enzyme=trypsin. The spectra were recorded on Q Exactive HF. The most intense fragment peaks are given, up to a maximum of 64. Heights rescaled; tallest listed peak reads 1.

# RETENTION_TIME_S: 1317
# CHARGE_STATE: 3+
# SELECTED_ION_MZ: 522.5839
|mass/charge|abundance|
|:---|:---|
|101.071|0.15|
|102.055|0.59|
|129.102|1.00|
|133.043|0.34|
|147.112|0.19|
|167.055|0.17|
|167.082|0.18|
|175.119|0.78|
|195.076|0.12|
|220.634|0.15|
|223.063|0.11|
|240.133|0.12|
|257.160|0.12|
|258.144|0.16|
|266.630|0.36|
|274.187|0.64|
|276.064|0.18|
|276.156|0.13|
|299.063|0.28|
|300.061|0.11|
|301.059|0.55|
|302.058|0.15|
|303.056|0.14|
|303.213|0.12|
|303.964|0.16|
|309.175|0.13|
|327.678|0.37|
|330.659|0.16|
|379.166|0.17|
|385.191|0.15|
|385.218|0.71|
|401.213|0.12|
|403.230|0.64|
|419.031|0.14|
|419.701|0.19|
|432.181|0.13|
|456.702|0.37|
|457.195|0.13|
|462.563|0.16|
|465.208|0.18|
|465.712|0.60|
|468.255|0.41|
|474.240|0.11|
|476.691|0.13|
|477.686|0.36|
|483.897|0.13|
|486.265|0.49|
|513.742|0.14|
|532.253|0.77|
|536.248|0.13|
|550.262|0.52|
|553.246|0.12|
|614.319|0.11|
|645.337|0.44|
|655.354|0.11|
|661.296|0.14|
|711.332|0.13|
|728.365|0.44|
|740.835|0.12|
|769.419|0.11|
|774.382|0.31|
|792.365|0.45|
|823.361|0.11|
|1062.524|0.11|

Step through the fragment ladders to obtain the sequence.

Precursor neutral mass is 1564.730 Da (m/z 522.5839, charge state 3+).

Stepping through the y ions from the C-terminus, beginning from water plus a proton (19.018):
y1 175.119: +156.101 = R
y2 274.187: +99.068 = V
y3 403.230: +129.043 = E
y4 550.262: +147.032 = M(+15.99)
y6 792.365: +242.103 = a gap, perhaps N + Q
From the final y ion to the whole peptide (MH+): 773.37 = unidentified residues

Reading from the N-terminal end, the b series starts at a proton (1.007):
b2 257.160: +256.153 = a gap, perhaps K + Q
b3 385.218: +128.058 = Q
b4 532.253: +147.035 = M(+15.99)
b5 645.337: +113.084 = L/I
b6 774.382: +129.045 = E

These singly charged ions give only part of the sequence: [256.153]QM[Oxidation]LE[242.103]M[Oxidation]EVR. L stands for leucine or isoleucine, which have the same mass.

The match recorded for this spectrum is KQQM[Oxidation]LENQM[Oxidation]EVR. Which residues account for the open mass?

KQ weighs 256.154, for the gap of 256.153.
NQ weighs 242.102, for the gap of 242.103.
The peptide's calculated mass is 1564.734 Da.

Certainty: high, 99%
What each peak is:
imm. Q 101.071
imm. E 102.055
y1 175.119
b2-NH3 240.133
b2 257.160
b4++ 266.630
y2 274.187
y5-H2O++ 330.659
b3 385.218
y3 403.230
b4-CH4SO 468.255
y4-CH4SO 486.265
b4 532.253
y4 550.262
b5 645.337
y5-NH3 661.296
y6-CH4SO 728.365
b6 774.382
y6 792.365